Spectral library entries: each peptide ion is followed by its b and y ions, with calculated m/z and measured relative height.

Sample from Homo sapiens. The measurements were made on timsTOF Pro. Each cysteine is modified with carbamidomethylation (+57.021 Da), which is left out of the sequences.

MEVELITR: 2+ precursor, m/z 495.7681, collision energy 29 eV
261.090 37 b2
276.167 20 y2
389.251 28 y3
502.335 75 y4
631.377 56 y5
730.446 100 y6
859.488 21 y7

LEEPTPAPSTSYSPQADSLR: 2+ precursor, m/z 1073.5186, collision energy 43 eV
243.134 100 b2
372.177 55 b3
375.235 94 y3
469.229 57 b4
561.299 40 y5
570.277 31 b5
667.330 45 b6
738.367 52 b7
786.410 49 y7
835.420 35 b8
873.442 49 y8
922.452 67 b9
1023.499 94 b10
1123.538 31 y10
1224.585 44 y11
1311.618 46 y12
1408.670 20 y13
1576.760 42 y15

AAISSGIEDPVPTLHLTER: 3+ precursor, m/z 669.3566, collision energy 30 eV
256.166 40 b3
328.180 15 y5++
343.198 38 b4
405.209 29 y3
430.230 20 b5
435.246 25 y7++
483.772 77 y8++
487.251 38 b6
518.293 22 y4
533.306 25 y9++
581.833 49 y10++
600.335 2 b7
639.346 19 y11++
655.352 45 y5
703.867 33 y12++
729.378 17 b8
760.409 19 y13++
768.436 20 y6
788.920 45 y14++
832.436 46 y15++
844.405 14 b9
869.484 6 y7
875.952 100 y16++
932.494 18 y17++
966.537 91 y8
968.013 17 y18++
1040.526 6 b11
1065.605 11 y9
1162.658 6 y10
1277.685 10 y11
1406.727 12 y12
1488.769 6 b15